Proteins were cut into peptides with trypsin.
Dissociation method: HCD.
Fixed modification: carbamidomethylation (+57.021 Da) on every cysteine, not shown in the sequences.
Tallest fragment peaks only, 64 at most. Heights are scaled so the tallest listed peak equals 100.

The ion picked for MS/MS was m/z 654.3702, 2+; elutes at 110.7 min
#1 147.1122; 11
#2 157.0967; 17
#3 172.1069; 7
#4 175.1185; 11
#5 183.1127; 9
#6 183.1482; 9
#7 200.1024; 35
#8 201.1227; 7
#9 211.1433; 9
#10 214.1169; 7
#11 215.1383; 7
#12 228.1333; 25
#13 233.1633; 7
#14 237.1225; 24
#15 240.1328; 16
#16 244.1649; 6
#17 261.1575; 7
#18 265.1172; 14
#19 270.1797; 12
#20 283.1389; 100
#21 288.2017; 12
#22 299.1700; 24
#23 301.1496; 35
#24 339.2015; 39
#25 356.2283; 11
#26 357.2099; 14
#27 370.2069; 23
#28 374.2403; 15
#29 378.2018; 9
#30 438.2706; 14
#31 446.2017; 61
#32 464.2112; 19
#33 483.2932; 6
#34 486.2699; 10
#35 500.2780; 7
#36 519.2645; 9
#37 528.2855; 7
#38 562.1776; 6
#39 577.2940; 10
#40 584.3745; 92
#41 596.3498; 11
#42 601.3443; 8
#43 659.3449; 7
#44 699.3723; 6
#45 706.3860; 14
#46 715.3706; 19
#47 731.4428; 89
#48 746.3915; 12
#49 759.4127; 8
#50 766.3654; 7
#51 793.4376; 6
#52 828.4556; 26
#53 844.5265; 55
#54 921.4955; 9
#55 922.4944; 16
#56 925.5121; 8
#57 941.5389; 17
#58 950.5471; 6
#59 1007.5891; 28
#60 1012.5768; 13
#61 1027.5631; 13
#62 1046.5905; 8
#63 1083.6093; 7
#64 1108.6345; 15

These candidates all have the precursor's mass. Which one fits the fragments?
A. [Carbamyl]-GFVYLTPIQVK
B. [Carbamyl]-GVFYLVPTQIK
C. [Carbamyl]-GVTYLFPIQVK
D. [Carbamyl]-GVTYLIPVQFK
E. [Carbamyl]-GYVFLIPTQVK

C
Matched ions (b and y): 3 for A, 3 for B, 11 for C, 9 for D and 2 for E.

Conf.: high, 99%
Matched peaks:
ion	m/z
b3-H2O	283.14
y5	584.37
y6	731.44
b4-H2O	446.20
y7	844.53
internal-PIQ	339.20
b3	301.15
b2	200.10
y8	1007.59
internal-QV	228.13
internal-TY-CO	237.12
b4	464.21
y9	1108.63
y3	374.24
internal-PIQV	438.27
internal-TY	265.12
y3-NH3	357.21
y1	147.11
y3-H2O	356.23
b5	577.29
internal-FPIQ	486.27
internal-PI-CO	183.15
internal-PI	211.14
internal-VT-H2O	183.11
internal-TYL	378.20
a2	172.11
internal-VT	201.12
internal-LF-CO	233.16
internal-LF	261.16